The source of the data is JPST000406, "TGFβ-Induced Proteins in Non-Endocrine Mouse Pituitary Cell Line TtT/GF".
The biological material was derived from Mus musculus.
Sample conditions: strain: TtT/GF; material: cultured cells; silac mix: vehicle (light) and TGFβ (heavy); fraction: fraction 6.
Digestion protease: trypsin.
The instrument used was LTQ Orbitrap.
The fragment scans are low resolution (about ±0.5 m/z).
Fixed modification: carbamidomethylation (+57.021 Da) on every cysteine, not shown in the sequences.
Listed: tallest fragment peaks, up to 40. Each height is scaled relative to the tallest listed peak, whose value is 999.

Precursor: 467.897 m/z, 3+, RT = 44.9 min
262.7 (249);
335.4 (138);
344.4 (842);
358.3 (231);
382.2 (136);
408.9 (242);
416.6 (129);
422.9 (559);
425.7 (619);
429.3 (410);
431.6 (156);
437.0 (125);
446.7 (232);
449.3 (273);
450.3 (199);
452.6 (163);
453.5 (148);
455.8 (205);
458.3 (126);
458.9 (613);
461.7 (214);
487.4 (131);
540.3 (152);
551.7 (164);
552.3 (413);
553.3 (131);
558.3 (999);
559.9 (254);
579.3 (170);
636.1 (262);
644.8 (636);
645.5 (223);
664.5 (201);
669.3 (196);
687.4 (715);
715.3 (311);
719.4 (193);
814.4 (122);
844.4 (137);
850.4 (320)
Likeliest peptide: LMHVAYEEFEK(+6)
Match confidence: 99%
Not ruled out: none found
Intensity explained: 59%
Protein's organism: Mus musculus
Neutral mass: 1400.669 Da
Order not fixed by the main ion series: F9-K11
Annotated peaks: 429.3 (y3) | 558.3 (y4) | 687.4 (y5) | 344.4 (y5++) | 850.4 (y6) | 425.7 (y6++) | 461.7 (y7++) | 579.3 (y9++) | 644.8 (y10++) | 382.2 (b3) | 552.3 (b5) | 715.3 (b6) | 358.3 (b6++) | 844.4 (b7) | 422.9 (b7++) | 487.4 (b8++) | 553.3 (b5 13C)